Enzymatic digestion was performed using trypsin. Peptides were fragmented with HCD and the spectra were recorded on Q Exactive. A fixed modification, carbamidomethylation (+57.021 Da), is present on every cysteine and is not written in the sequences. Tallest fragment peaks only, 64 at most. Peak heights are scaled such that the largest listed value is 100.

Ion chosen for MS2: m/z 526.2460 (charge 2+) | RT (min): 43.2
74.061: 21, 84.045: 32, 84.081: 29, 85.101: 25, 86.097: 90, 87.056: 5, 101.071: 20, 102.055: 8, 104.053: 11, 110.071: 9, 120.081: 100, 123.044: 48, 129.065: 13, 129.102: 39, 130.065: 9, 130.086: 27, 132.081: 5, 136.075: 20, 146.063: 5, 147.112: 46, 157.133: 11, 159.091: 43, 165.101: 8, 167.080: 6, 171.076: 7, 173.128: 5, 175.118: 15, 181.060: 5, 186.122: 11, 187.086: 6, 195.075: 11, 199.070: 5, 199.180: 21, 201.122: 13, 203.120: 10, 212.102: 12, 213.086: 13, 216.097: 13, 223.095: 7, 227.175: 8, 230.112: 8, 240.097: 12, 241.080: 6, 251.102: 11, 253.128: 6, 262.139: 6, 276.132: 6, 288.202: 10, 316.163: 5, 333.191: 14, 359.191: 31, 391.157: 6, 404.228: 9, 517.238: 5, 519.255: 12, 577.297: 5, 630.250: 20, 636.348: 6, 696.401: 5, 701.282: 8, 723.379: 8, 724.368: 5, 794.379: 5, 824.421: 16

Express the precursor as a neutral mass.
Applying (m/z − 1.00728) × 2 yields 1050.477 Da.

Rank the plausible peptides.
1. QEFQDAWK (99%)

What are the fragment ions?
[(120.081, "immonium F"), (147.112, "y_1"), (159.091, "immonium W"), (129.102, "y_1-H2O"), (84.045, "immonium E-H2O"), (84.081, "immonium K-NH3"), (130.086, "y_1-NH3"), (101.071, "a_1"), (630.250, "b_5-H2O"), (333.191, "y_2"), (240.097, "b_2-H2O"), (519.255, "y_4"), (404.228, "y_3"), (701.282, "b_6-H2O"), (230.112, "a_2"), (102.055, "immonium E"), (391.157, "internal-FQD"), (241.080, "b_2-NH3"), (517.238, "prec-H2O++"), (794.379, "y_6"), (316.163, "y_2-NH3")]

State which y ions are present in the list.
y1, y2, y3, y4 and y6.

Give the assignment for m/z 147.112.
The peak at m/z 147.112 is the ion y_1, which here means the last residue (K), charge 1+.